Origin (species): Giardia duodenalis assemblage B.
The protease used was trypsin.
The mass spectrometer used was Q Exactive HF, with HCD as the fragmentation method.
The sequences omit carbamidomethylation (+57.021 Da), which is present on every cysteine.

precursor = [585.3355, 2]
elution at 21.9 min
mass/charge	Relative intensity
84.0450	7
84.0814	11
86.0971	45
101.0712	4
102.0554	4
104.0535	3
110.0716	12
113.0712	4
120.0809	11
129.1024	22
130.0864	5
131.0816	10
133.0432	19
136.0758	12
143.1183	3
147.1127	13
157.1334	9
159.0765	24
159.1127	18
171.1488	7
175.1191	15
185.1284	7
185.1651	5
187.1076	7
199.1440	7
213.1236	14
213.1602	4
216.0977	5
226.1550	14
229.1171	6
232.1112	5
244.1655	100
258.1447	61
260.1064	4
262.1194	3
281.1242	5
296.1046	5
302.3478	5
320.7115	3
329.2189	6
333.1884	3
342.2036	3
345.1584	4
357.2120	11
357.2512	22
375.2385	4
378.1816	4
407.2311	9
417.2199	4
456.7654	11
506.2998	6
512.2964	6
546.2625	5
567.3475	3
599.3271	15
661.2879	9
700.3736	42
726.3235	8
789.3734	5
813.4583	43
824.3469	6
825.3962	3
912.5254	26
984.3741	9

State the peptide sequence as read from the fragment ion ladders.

Neutral precursor mass: 1168.656 Da, from m/z 585.3355 at charge 2+.

y ions, from the C-terminus, starting at water plus a proton (19.018):
y1 175.1191: +156.1013 = R
y3 375.2385: +200.1194 = a gap consistent with L/I + S, or T + V
y4 512.2964: +137.0579 = H
y5 599.3271: +87.0307 = S
y6 700.3736: +101.0465 = T
y7 813.4583: +113.0847 = L/I
y8 912.5254: +99.0671 = V
End of the y ladder to MH+: 257.14 = a gap consistent with E + K, or R + T

b series | from N-terminus | start H+ (1.007):
b2 159.0765: +158.0692 = a gap consistent with A + S, or G + T
b3 258.1447: +99.0682 = V
b4 357.2120: +99.0673 = V

What the steps support is [gap 158.0692]VVLTSH[gap 200.1194]R; they leave the rest open. Each L may be isoleucine.

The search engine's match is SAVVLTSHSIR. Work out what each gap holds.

SA weighs 158.069, for the gap of 158.0692.
SI weighs 200.116, for the gap of 200.1194.
Its calculated mass is 1168.656 Da, and the precursor gives 1168.656.

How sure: confident
Matched peaks: 258.14 = b3 | 86.10 = imm. L/I | 813.46 = y7 | 700.37 = y6 | 912.53 = y8 | 159.08 = b2 | 175.12 = y1 | 599.33 = y5 | 110.07 = imm. H | 456.77 = y8^2 | 357.21 = b4 | 131.08 = a2 | 407.23 = y7^2 | 171.15 = internal-VV-CO | 199.14 = internal-VV | 506.30 = y9^2 | 512.30 = y4 | 329.22 = a4 | 185.17 = internal-VL-CO | 375.24 = y3 | 213.16 = internal-VL
Probable second peptide in the scan: LACVNAYCAK [z=2] - 147.11 = y1 | 185.13 = b2 | 345.16 = b3 | 378.18 = y3 | 726.32 = y6 | 825.40 = y7